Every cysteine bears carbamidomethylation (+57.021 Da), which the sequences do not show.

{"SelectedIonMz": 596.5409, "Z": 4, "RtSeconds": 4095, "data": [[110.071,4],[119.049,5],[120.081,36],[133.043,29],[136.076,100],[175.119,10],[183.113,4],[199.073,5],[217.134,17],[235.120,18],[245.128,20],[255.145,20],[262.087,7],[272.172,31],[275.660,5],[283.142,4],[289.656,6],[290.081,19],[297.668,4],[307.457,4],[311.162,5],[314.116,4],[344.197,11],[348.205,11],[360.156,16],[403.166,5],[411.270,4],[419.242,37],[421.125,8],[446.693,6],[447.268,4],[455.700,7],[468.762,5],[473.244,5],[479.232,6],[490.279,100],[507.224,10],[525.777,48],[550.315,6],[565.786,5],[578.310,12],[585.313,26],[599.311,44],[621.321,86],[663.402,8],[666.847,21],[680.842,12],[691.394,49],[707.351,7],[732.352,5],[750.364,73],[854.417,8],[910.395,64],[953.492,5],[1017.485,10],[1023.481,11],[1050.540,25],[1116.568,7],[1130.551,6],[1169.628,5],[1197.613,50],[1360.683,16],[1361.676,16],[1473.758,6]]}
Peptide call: PFVPHIPFDFYLCEMAFPR (confidence 90%)
Calculated monoisotopic mass: 2382.1330 Da; Intensity explained: 88%; Residues the ladder does not order: P1-F2, P4-H5, P7-D9
Peak assignments:
* 175.119 = y1 +R
* 272.172 = y2 +P
* 419.242 = y3 +F
* 490.279 = y4 +A
* 621.321 = y5 +M
* 311.162 = y5^2+
* 750.364 = y6 +E
* 910.395 = y7 +C
* 455.700 = y7^2+
* 1023.481 = y8 +L
* 245.128 = b2 +PF
* 344.197 = b3 +V
* 578.310 = b5 +PH
* 289.656 = b5^2+
* 691.394 = b6 +I
* 1050.540 = b9 +PFD
* 525.777 = b9^2+
* 1197.613 = b10 +F
* 599.311 = b10^2+
* 1360.683 = b11 +Y
* 680.842 = b11^2+
* 1473.758 = b12 +L
* 255.145 = y2-17
* 732.352 = y6-18
* 446.693 = y7-18^2+
* 217.134 = a2
* 550.315 = a5
* 663.402 = a6
* 235.120 = PH internal
* 262.087 = CE-28 internal
* 290.081 = CE internal
* 348.205 = PHI internal
* 360.156 = PFD internal
* 403.166 = LCE internal
* 421.125 = CEM internal
* 473.244 = IPFD internal
* 507.224 = PFDF internal
* 707.351 = PHIPFD internal
* 110.071 = Imm-H
* 120.081 = Imm-F
* 133.043 = Imm-C(cam)
* 136.076 = Imm-Y
* 1361.676 = b11 isotope

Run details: The sample is from Homo sapiens. Conditions of this sample: strain: HAP1; material: cells; genotype: ADO knockout, transfected with JUNB-FLAG plasmid; health: chronic myelogenous leukemia derived cell line; treatment: non-targeting control siRNA; dose: 25 nM siRNA; medium: IMDM; extract: JUNB-FLAG immunoprecipitation (Flag-Trap), Arg-C digest. MS/MS on Orbitrap Eclipse, fragmentation by HCD.